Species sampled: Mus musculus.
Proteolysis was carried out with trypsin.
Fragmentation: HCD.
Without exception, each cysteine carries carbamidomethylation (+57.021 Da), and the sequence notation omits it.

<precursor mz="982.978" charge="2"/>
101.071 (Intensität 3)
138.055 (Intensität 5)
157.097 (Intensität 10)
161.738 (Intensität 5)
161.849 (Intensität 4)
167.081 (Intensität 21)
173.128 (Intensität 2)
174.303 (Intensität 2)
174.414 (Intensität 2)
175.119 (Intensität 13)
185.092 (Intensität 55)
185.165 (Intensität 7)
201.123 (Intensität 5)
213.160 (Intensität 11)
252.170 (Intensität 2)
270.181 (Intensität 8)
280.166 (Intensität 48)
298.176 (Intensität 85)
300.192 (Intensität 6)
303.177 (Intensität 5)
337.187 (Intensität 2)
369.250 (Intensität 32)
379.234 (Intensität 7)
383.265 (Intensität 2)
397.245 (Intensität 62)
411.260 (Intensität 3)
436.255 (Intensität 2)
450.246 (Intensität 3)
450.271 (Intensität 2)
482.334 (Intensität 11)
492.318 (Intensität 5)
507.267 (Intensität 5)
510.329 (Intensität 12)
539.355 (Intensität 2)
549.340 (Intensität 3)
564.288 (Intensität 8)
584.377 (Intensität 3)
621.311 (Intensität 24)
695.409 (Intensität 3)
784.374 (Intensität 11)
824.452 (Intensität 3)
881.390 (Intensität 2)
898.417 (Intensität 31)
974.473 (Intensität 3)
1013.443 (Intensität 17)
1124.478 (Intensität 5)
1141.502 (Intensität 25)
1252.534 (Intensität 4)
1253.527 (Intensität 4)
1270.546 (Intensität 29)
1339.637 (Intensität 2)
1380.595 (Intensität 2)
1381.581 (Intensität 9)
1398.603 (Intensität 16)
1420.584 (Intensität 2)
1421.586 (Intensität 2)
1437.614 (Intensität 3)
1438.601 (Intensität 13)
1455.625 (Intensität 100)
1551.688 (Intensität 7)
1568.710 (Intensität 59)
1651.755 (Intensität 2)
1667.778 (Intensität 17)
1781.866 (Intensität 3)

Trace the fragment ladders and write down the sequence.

The precursor, m/z 982.978 with charge state 2+, has neutral mass 1963.941 Da.

y ions in order from the C-terminus, measured from water plus a proton (19.018):
y1 175.119: +156.101 = R
y2 303.177: +128.058 = Q
y3 450.246: +147.069 = F
y4 507.267: +57.021 = G
y5 564.288: +57.021 = G
y6 621.311: +57.023 = G
y7 784.374: +163.063 = Y
y8 898.417: +114.043 = N
y9 1013.443: +115.026 = D
y10 1141.502: +128.059 = Q
y11 1270.546: +129.044 = E
y12 1398.603: +128.057 = Q
y13 1455.625: +57.022 = G
y14 1568.710: +113.085 = L/I
y15 1667.778: +99.068 = V
MH+ minus the last y ion: 297.17 = residues not identified by this step

With a proton (1.007) as the starting point, the b ladder from the N-terminus reads:
b2 185.092: +184.085 = perhaps P + S (order unknown)
b3 298.176: +113.084 = L/I
b4 397.245: +99.069 = V
b5 510.329: +113.084 = L/I
b7 695.409: +185.080 = perhaps A + N, or G + Q (order unknown)
b8 824.452: +129.043 = E

So far the sequence reads [gap 184.085]LVLGQEQDNYGGGFQR, with masses in place of the unread parts. Read L as L or I.

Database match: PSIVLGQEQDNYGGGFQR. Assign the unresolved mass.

184.085 Da is PS, whose residues add up to 184.085.
Calculated mass 1963.939 Da; observed 1963.941 Da.

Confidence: 0.99
Peak identities: 1455.625 is y13; 298.176 is b3; 397.245 is b4; 1568.710 is y14; 185.092 is b2; 280.166 is b3-H2O; 369.250 is a4; 898.417 is y8; 1270.546 is y11; 1141.502 is y10; 621.311 is y6; 167.081 is b2-H2O; 1667.778 is y15; 1013.443 is y9; 1398.603 is y12; 1438.601 is y13-NH3; 175.119 is y1; 510.329 is b5; 784.374 is y7; 482.334 is a5; 213.160 is IV internal; 157.097 is a2; 1381.581 is y12-NH3; 564.288 is y5; 270.181 is a3; 185.165 is IV-CO internal; 379.234 is b4-H2O; 1551.688 is y14-NH3; 300.192 is SIV internal; 303.177 is y2; 492.318 is b5-H2O; 201.123 is SI internal; 507.267 is y4; 1124.478 is y10-NH3; 1253.527 is y11-NH3; 1252.534 is y11-H2O; 695.409 is b7; 549.340 is b6-H2O; 101.071 is imm. Q; 450.246 is y3; 1437.614 is y13-H2O; 824.452 is b8; 173.128 is SI-CO internal; 1380.595 is y12-H2O; 881.390 is y8-NH3; 383.265 is IVLG internal